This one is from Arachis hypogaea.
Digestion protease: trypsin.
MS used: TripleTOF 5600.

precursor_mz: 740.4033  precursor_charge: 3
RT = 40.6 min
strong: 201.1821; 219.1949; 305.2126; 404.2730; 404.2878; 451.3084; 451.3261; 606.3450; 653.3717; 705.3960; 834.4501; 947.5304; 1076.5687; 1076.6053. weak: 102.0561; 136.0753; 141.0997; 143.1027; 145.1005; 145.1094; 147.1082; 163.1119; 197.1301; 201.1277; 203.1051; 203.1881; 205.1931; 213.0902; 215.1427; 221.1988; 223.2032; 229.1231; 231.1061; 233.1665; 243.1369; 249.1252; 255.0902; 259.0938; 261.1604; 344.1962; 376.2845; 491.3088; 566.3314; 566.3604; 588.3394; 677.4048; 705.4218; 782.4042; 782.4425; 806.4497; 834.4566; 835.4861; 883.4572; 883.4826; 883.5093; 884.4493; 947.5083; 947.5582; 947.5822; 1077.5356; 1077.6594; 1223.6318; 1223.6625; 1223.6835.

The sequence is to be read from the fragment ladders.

Converting the precursor at m/z 740.4033 (3+) to neutral mass gives 2218.188 Da.

Starting from water plus a proton (19.018), the y series reads from the C-terminus:
y1 451.3261: +432.3083 = K(+304.21)
y3 653.3717: +202.0456 = a gap, perhaps D + S
y4 782.4042: +129.0325 = E
y5 883.4572: +101.0530 = T
End of the y ladder to MH+: 1335.74 = an open gap

The b series is read from the N-terminus and starts from a proton (1.007):
b1 404.2878: +403.2805 = V with the terminal +304.21
b2 491.3088: +87.0210 = S
b3 606.3450: +115.0362 = D
b4 705.3960: +99.0510 = V
b5 834.4501: +129.0541 = E
b6 947.5304: +113.0803 = L/I
b7 1076.5687: +129.0383 = E
b8 1223.6318: +147.0631 = F

b 1223.6318 plus y 883.4572 differs from the neutral mass plus two protons by 113.11 = L/I

Result: [iTRAQ8plex]-VSDVELEFLTE(202.0456 Da)K[iTRAQ8plex], incomplete where a mass is shown. L stands for leucine or isoleucine, which have the same mass.

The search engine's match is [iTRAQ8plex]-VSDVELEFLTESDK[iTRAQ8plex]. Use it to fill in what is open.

- SD: calculated 202.059, observed 202.0456
The peptide's calculated mass is 2218.183 Da.

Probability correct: 99%
Peak labels:
mz,ion
305.2126,cleaved tag
376.2845,a1
404.2878,b1
451.3261,y1
491.3088,b2
566.3314,y2
588.3394,b3-H2O
606.3450,b3
653.3717,y3
677.4048,a4
705.3960,b4
782.4042,y4
806.4497,a5
834.4501,b5
883.4572,y5
947.5304,b6
1076.5687,b7
1223.6318,b8